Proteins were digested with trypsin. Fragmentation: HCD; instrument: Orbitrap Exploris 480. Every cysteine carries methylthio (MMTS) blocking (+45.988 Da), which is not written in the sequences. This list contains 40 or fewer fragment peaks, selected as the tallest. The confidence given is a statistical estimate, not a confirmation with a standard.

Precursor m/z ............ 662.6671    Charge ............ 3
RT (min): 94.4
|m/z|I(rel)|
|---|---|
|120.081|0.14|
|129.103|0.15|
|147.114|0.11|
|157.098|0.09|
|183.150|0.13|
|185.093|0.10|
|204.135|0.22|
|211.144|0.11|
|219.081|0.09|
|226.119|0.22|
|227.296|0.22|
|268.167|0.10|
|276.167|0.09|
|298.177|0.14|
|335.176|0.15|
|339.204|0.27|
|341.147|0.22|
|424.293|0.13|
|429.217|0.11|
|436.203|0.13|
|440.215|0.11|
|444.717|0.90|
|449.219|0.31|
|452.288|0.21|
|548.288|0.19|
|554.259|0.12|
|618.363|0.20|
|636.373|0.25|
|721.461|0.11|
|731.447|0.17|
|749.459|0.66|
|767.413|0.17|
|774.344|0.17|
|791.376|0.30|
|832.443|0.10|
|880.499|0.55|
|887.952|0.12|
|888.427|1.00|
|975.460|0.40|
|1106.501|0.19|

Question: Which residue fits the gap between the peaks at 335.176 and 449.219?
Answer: They sit 114.043 apart, and that matches asparagine (N) (residue mass 114.043).

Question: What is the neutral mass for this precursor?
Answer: 1984.979 Da, calculated as (m/z − 1.00728) × 3.

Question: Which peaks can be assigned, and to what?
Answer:
- 147.11: y1
- 204.14: y2
- 335.18: y3
- 449.22: y4
- 548.29: y5
- 791.38: y7
- 888.43: y8
- 444.72: y8^2
- 975.46: y9
- 1106.50: y10
- 211.14: b2
- 452.29: b5
- 636.37: b7
- 749.46: b8
- 880.50: b9
- 129.10: y1-18
- 774.34: y7-17
- 436.20: y8-17^2
- 618.36: b7-18
- 731.45: b8-18
- 183.15: a2
- 424.29: a5
- 721.46: a8
- 157.10: PS-28 internal
- 185.09: PS internal
- 219.08: MS internal
- 226.12: PQ internal
- 268.17: PLG internal
- 298.18: PSL internal
- 339.20: PLGA internal
- 341.15: PQD internal
- 429.22: PSLM internal
- 440.22: PQDV internal
- 554.26: PQDVN internal

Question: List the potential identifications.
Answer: LPLGAPSLMMSPQDVNMGK [confident, 98%]

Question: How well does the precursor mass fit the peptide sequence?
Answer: Compared with the calculated m/z (662.6668), the error amounts to +0.5 ppm.